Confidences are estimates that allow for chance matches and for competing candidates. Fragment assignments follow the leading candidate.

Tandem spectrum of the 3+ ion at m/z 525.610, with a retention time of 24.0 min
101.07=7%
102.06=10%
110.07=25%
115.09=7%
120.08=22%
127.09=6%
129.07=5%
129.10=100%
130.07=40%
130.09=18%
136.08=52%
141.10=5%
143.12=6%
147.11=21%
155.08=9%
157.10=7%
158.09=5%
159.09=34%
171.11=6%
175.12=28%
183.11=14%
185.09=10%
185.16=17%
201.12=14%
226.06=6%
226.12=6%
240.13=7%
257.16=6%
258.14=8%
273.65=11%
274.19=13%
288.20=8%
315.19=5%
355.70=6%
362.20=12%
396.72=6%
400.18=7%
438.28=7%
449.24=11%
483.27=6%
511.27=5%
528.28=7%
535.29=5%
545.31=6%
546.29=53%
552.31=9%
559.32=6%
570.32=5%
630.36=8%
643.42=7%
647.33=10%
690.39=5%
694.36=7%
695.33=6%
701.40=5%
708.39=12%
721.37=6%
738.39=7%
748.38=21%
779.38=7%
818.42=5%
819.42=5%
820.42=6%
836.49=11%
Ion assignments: 129.10 (y1-H2O) | 546.29 (y5) | 159.09 (W immonium) | 147.11 (y1) | 748.38 (y7) | 130.09 (y1-NH3) | 201.12 (a2) | 362.20 (y3) | 273.65 (y5(2+)) | 647.33 (y6) | 102.06 (a1) | 552.31 (b5-H2O) | 258.14 (y2-NH3) | 438.28 (b4-H2O) | 400.18 (int. PSSQ) | 738.39 (b6-H2O) | 101.07 (Q immonium) | 528.28 (y5-H2O) | 257.16 (y2-H2O) | 819.42 (y8) | 570.32 (b5)
Best hit: EVKVNWATTPSSQK
Est. probability: 99%
Modifications: none
Molecular formula: C69H111N19O23
Calculated monoisotopic mass: 1573.8100 Da
Share of listed intensity explained: 46%
Bonds covered: 7 of 13
Measured neutral mass: 1573.808 Da

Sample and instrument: Sampled organism(s): Homo sapiens. Sample details: material: peripheral blood mononuclear cells; treatment: untreated control; extract: nuclear proteins; method: Q Exactive LC-MS/MS. Peptides were generated by digestion with trypsin. The method of fragmentation was HCD.